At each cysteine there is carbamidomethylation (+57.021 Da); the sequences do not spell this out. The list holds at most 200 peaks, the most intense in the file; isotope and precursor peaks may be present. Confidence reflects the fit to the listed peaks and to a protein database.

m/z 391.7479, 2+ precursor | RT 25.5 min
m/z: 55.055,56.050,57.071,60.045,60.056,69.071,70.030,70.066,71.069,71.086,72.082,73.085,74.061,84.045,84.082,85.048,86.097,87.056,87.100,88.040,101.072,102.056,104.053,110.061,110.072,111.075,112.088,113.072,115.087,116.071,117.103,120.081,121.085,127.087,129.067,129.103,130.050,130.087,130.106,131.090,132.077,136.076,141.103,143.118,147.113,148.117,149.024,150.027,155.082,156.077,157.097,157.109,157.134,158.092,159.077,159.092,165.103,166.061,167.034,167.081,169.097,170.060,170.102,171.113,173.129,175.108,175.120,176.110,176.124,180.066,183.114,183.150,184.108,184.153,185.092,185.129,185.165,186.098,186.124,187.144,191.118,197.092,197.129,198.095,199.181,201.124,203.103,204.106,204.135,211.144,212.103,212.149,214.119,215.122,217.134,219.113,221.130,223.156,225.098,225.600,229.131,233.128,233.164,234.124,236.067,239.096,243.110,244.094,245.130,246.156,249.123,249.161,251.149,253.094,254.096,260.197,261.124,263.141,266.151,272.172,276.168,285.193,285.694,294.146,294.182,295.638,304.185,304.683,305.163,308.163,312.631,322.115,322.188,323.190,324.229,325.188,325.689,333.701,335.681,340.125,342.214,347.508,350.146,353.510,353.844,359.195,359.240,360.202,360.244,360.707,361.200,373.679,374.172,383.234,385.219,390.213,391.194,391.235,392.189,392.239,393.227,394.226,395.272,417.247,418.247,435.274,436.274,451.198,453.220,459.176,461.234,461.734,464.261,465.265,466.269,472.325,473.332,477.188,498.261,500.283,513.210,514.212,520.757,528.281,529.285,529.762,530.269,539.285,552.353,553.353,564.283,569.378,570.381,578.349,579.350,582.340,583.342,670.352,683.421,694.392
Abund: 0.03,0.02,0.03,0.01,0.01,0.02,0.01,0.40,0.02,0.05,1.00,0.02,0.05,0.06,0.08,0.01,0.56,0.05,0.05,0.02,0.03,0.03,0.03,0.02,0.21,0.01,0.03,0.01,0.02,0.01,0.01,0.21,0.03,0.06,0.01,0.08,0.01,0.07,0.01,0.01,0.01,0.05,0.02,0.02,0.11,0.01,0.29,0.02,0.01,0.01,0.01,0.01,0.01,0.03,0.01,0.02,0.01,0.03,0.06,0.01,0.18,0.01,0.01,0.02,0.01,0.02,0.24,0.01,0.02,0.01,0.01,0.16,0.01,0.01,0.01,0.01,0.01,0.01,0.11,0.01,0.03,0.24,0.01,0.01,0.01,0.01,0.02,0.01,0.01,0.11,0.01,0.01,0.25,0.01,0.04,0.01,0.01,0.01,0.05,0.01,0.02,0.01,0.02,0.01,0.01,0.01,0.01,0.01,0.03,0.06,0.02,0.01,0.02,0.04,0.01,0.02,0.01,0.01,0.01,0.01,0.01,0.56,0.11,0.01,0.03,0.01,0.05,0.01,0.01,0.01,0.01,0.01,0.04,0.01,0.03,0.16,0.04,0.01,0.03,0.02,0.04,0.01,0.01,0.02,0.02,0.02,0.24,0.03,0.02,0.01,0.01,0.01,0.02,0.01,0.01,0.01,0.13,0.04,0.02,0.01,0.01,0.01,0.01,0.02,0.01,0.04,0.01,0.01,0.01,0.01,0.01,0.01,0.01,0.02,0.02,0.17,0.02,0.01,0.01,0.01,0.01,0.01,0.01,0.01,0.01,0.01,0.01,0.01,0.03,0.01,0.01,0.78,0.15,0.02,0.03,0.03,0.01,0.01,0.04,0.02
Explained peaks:
- 70.066: imm. P
- 71.069: imm. P+i
- 72.082: imm. V
- 73.085: imm. V+i
- 86.097: imm. L/I
- 87.056: imm. N
- 87.100: imm. L/I+i
- 112.088: imm. R-NH3
- 157.109: y1-H2O
- 157.134: int(LA-CO)
- 158.092: y1-NH3
- 175.120: y1
- 176.124: y1+i
- 183.150: int(PL-CO)
- 184.108: int(NP-CO)
- 184.153: int(PL-CO)+i
- 185.129: int(LA)
- 186.124: a2
- 197.092: b2-NH3
- 198.095: b2-NH3+i
- 211.144: int(PL)
- 212.103: int(NP)
- 212.149: int(PL)+i
- 214.119: b2
- 215.122: b2+i
- 229.131: y2-NH3
- 246.156: y2
- 285.193: y5²⁺
- 285.694: y5²⁺+i
- 294.146: b3-NH3
- 324.229: int(PLL)
- 325.188: int(NPL)
- 333.701: y6-NH3²⁺
- 342.214: y6²⁺
- 359.240: y3
- 360.244: y3+i
- 383.234: precursor-NH3²⁺
- 395.272: int(PLLA)
- 472.325: y4
- 473.332: y4+i
- 552.353: y5-NH3
- 553.353: y5-NH3+i
- 569.378: y5
- 570.381: y5+i
- 683.421: y6
Best match: VNPLLAR - firm, 99%
Calculated mass: 781.4810 Da | Cleavages seen: 6 of 6 | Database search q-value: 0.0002

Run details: The material is from Photorhabdus laumondii. Cell pellets lysed in deoxycholate buffer, reduced with TCEP, alkylated with chloroacetamide, trypsin digested, desalted on C18 spin columns; nanoLC C18 30 min gradient on Q Exactive Plus, label-free quantification. Digest: trypsin.